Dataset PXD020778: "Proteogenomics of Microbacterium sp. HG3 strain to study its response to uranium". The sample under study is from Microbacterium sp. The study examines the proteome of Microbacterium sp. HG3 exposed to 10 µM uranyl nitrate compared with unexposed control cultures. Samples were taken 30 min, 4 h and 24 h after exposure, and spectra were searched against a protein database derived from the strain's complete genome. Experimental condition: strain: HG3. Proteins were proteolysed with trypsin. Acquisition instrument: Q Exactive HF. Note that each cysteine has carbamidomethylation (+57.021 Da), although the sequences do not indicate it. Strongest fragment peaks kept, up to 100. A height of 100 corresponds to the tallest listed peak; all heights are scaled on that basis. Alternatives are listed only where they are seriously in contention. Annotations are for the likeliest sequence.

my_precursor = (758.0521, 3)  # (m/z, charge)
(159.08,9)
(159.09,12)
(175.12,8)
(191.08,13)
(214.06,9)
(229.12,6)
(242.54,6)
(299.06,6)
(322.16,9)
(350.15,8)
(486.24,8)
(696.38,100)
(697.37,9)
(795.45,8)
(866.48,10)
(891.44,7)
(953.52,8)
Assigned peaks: 175.12 is y1, 486.24 is y4, 696.38 is y6, 795.45 is y7, 866.48 is y8, 953.52 is y9, 350.15 is b2, 891.44 is b7, 322.16 is a2, 159.08 is int AS, 229.12 is int EV, 159.09 is imm. W
Call: YWQKGEVELDASAVPLHSSR - 0.90
Modifications: none
Calculated mass: 2271.1284 Da
Explained intensity: 82%
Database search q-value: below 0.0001
Neutral mass: 2271.134 Da